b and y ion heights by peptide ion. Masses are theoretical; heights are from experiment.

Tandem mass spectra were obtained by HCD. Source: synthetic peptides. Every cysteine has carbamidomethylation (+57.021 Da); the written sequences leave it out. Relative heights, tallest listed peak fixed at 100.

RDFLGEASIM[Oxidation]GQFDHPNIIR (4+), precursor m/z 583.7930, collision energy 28
1) [175.119, 8] (y(1))
2) [272.135, 1] (b(2))
3) [288.203, 3] (y(2))
4) [295.158, 1] (b(5)++)
5) [306.695, 4] (y(5)++)
6) [359.680, 5] (b(6)++)
7) [375.224, 4] (y(6)++)
8) [395.198, 5] (b(7)++)
9) [419.204, 10] (b(3))
10) [432.738, 1] (y(7)++)
11) [438.714, 9] (b(8)++)
12) [448.556, 6] (y(11)+++)
13) [486.250, 16] (y(12)+++)
14) [506.272, 8] (y(8)++)
15) [515.261, 3] (y(13)+++)
16) [532.288, 16] (b(4))
17) [538.940, 1] (y(14)+++)
18) [570.301, 6] (y(9)++)
19) [589.309, 22] (b(5))
20) [598.812, 66] (y(10)++)
21) [612.383, 30] (y(5))
22) [672.330, 100] (y(11)++)
23) [718.352, 51] (b(6))
24) [728.872, 22] (y(12)++)
25) [749.442, 13] (y(6))
26) [772.388, 24] (y(13)++)
27) [789.389, 27] (b(7))
28) [807.906, 9] (y(14)++)
29) [864.469, 5] (y(7))
30) [876.421, 33] (b(8))
31) [989.505, 7] (b(9))
32) [1011.537, 7] (y(8))
33) [1196.617, 1] (y(10))

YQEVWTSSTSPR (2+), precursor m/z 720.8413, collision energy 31
1) [175.119, 2] (y(1))
2) [272.172, 6] (y(2))
3) [292.129, 61] (b(2))
4) [359.204, 6] (y(3))
5) [421.172, 46] (b(3))
6) [460.251, 4] (y(4))
7) [461.225, 1] (y(8)++)
8) [520.240, 8] (b(4))
9) [547.283, 9] (y(5))
10) [575.280, 1] (y(10)++)
11) [634.315, 25] (y(6))
12) [706.320, 3] (b(5))
13) [735.363, 50] (y(7))
14) [807.367, 7] (b(6))
15) [894.399, 1] (b(7))
16) [921.442, 100] (y(8))
17) [1020.511, 38] (y(9))
18) [1149.553, 66] (y(10))
19) [1277.612, 1] (y(11))

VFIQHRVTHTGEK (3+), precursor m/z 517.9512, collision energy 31
1) [147.113, 12] (y(1))
2) [247.144, 23] (b(2))
3) [333.177, 5] (y(3))
4) [391.227, 3] (b(6)++)
5) [434.225, 7] (y(4))
6) [464.254, 7] (y(8)++)
7) [532.783, 15] (y(9)++)
8) [571.283, 3] (y(5))
9) [596.813, 27] (y(10)++)
10) [653.355, 100] (y(11)++)
11) [703.370, 8] (b(12)++)
12) [726.889, 71] (y(12)++)

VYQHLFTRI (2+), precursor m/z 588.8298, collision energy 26
1) [132.102, 1] (y(1))
2) [263.139, 25] (b(2))
3) [288.203, 5] (y(2))
4) [389.251, 16] (y(3))
5) [391.198, 20] (b(3))
6) [393.735, 38] (y(6)++)
7) [457.764, 42] (y(7)++)
8) [523.283, 31] (b(8)++)
9) [528.257, 21] (b(4))
10) [536.319, 63] (y(4))
11) [539.296, 67] (y(8)++)
12) [641.341, 22] (b(5))
13) [649.403, 62] (y(5))
14) [786.462, 100] (y(6))
15) [788.409, 7] (b(6))
16) [889.457, 2] (b(7))
17) [914.521, 50] (y(7))
18) [1077.584, 5] (y(8))

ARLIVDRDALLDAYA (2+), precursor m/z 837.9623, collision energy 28
1) [228.146, 2] (b(2))
2) [253.118, 3] (y(2))
3) [341.230, 1] (b(3))
4) [412.759, 1] (b(7)++)
5) [439.182, 1] (y(4))
6) [454.314, 1] (b(4))
7) [470.272, 14] (b(8)++)
8) [505.791, 1] (b(9)++)
9) [552.266, 1] (y(5))
10) [553.382, 1] (b(5))
11) [562.333, 3] (b(10)++)
12) [618.875, 5] (b(11)++)
13) [665.350, 1] (y(6))
14) [668.409, 17] (b(6))
15) [676.388, 100] (b(12)++)
16) [711.907, 7] (b(13)++)
17) [736.388, 2] (y(7))
18) [793.438, 12] (b(14)++)
19) [802.444, 11] (y(14)++)
20) [939.537, 5] (b(8))
21) [1007.516, 12] (y(9))
22) [1122.543, 1] (y(10))
23) [1221.611, 1] (y(11))
24) [1447.779, 2] (y(13))

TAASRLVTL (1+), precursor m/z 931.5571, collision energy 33
1) [173.092, 13] (b(2))
2) [244.129, 28] (b(3))
3) [487.262, 100] (b(5))
4) [600.346, 23] (b(6))
5) [699.415, 33] (b(7))
6) [800.462, 37] (b(8))

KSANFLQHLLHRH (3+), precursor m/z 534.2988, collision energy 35
1) [156.077, 100] (y(1))
2) [216.134, 2] (b(2))
3) [225.122, 2] (y(3)++)
4) [312.178, 17] (y(2))
5) [338.206, 5] (y(5)++)
6) [401.214, 2] (b(4))
7) [406.736, 10] (y(6)++)
8) [449.237, 20] (y(3))
9) [463.746, 8] (b(8)++)
10) [470.765, 2] (y(7)++)
11) [520.288, 4] (b(9)++)
12) [527.307, 5] (y(8)++)
13) [548.283, 6] (b(5))
14) [562.321, 36] (y(4))
15) [600.841, 6] (y(9)++)
16) [657.863, 7] (y(10)++)
17) [661.367, 5] (b(6))
18) [675.405, 30] (y(5))
19) [693.381, 15] (y(11)++)
20) [736.897, 41] (y(12)++)
21) [789.425, 11] (b(7))
22) [812.464, 17] (y(6))
23) [926.484, 3] (b(8))
24) [940.522, 11] (y(7))
25) [1053.606, 5] (y(8))

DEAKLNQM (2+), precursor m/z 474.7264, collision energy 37
1) [150.058, 66] (y(1))
2) [245.077, 100] (b(2))
3) [278.117, 11] (y(2))
4) [316.114, 14] (b(3))
5) [336.172, 3] (b(6)++)
6) [392.160, 7] (y(3))
7) [444.209, 9] (b(4))
8) [557.293, 26] (b(5))
9) [633.339, 8] (y(5))
10) [671.336, 24] (b(6))
11) [704.376, 18] (y(6))
12) [799.394, 4] (b(7))

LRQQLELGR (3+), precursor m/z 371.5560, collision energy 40
1) [175.119, 100] (y(1))
2) [199.629, 7] (b(3)++)
3) [232.140, 44] (y(2))
4) [270.192, 28] (b(2))
5) [345.224, 71] (y(3))
6) [398.251, 22] (b(3))
7) [474.267, 38] (y(4))
8) [526.310, 45] (b(4))
9) [587.351, 13] (y(5))